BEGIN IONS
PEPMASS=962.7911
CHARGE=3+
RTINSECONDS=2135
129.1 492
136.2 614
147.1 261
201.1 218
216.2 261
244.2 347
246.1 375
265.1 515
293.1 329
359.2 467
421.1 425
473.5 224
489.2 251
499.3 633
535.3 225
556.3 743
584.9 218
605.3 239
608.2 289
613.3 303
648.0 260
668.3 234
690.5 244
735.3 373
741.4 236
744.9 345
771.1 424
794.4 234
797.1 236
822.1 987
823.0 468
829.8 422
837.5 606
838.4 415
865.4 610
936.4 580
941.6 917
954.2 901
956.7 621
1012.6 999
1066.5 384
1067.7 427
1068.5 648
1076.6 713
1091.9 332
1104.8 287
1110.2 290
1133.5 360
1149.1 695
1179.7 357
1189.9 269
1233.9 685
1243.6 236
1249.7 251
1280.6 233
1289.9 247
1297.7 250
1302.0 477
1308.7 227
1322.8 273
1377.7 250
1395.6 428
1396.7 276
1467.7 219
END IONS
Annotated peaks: y1 at 147.1, y5 at 499.3, y6 at 556.3, y11 at 1066.5, y12 at 1179.7, y13 at 1308.7, y14 at 1395.6, y19++ at 941.6, y21++ at 1012.6, y22++ at 1076.6, y23++ at 1133.5, y24++ at 1189.9, y25++ at 1233.9, y26++ at 1297.7, y26+++ at 865.4, b2 at 293.1, b3 at 421.1, b6 at 735.3, y1-H2O at 129.1, y2-H2O at 216.2, y14-H2O at 1377.7, b5-NH3 at 605.3, a2 at 265.1, precursor-H2O+++ at 956.7, imm Y at 136.2, y14 iso1 at 1396.7
Top candidate: YEQSNLQAASEAQASELTTNGHGPPASK
Confidence in the match: confident
PTMs: none
Mass error: +3.0 ppm
Bond coverage: 14 of 27
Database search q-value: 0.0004
Protein match: DNA polymerase delta subunit 3 (Pold3, Q9EQ28)
Location: 154-181
Species: Mus musculus
Residues whose order the peaks leave open: Y1-E2, S10-A14, T18-H22, P24-S27

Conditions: The digesting enzyme was trypsin. The fragmentation method was HCD, and the measurements were made on Orbitrap Fusion. Fragment m/z values are accurate only to about 0.5.